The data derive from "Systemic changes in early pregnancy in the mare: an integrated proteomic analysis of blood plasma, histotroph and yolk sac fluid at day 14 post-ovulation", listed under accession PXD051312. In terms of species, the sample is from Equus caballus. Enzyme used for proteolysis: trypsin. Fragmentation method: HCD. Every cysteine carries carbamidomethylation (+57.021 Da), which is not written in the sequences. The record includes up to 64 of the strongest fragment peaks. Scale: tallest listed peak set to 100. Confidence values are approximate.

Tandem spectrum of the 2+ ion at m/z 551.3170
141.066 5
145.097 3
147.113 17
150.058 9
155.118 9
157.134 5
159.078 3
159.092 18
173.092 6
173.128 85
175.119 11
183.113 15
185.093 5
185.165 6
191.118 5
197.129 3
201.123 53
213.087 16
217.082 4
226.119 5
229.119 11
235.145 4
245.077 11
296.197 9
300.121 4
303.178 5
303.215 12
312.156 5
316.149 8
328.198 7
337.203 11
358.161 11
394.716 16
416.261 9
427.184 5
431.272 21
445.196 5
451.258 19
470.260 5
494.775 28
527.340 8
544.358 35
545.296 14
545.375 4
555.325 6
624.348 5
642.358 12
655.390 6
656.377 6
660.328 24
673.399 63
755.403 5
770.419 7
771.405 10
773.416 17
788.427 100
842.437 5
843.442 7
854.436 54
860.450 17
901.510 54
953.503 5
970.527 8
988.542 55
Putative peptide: LSLDELQRK [99%]
Molecular formula: C47H84N14O16 | Monoisotopic mass: 1100.6190 Da | Share of listed intensity explained: 68% | Bonds covered: 8 of 8
Fragment assignments:
y1	147.11
a2	173.13
b2-H2O	183.11
b2	201.12
int DE-CO	217.08
int LD	229.12
int DE	245.08
b3-H2O	296.20
y2	303.22
int SLD	316.15
y5-H2O++	328.20
y5++	337.20
int LDE	358.16
y6++	394.72
y3	431.27
int SLDE	445.20
y7++	451.26
y8++	494.78
y4	544.36
y5-H2O	655.39
y5-NH3	656.38
y5	673.40
y6-H2O	770.42
y6-NH3	771.41
y6	788.43
y7	901.51
y8-H2O	970.53
y8	988.54